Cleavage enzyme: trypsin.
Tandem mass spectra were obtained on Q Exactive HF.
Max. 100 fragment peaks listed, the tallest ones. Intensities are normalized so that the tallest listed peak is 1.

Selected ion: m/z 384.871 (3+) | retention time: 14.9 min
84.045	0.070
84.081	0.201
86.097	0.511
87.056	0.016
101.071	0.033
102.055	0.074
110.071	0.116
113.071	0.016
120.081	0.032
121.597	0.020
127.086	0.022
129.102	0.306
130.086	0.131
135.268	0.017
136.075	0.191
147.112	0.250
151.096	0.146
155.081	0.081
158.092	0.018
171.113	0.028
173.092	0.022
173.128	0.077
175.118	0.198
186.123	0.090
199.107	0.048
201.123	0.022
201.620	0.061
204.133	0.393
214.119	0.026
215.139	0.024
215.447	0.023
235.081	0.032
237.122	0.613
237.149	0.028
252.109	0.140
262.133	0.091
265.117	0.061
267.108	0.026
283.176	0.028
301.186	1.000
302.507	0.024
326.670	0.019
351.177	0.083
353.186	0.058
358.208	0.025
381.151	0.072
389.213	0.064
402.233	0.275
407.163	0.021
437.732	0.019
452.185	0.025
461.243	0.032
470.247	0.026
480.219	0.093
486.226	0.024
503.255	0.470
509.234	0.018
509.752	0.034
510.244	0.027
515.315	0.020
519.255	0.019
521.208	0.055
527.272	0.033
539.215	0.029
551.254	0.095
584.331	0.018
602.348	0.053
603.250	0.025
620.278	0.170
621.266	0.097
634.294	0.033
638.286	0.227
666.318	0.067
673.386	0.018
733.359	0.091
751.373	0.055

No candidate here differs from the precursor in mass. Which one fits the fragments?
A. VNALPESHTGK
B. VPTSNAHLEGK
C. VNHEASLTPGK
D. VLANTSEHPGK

Final answer: C, VNHEASLTPGK.

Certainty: 99%
Marked peaks:
  84.045 imm(E-H2O)
  84.081 imm(K-NH3)
  86.097 imm(L/I)
  87.056 imm(N)
  102.055 imm(E)
  110.071 imm(H)
  127.086 PG-CO internal
  129.102 y1-H2O
  130.086 y1-NH3
  147.112 y1
  151.096 y3^2
  155.081 PG internal
  171.113 TP-CO internal
  173.128 SL-CO internal
  186.123 a2
  199.107 TP internal
  201.123 SL internal
  201.620 y4^2
  204.133 y2
  214.119 b2
  215.139 LT internal
  252.109 NH internal
  267.108 HE internal
  283.176 y3-H2O
  301.186 y3
  351.177 b3
  381.151 NHE internal
  402.233 y4
  452.185 NHEA internal
  461.243 y9-H2O^2
  470.247 y9^2
  480.219 b4
  515.315 y5
  527.272 y10^2
  551.254 b5
  602.348 y6
  620.278 b6-H2O
  621.266 b6-NH3
  638.286 b6
  673.386 y7
  733.359 b7-H2O
  751.373 b7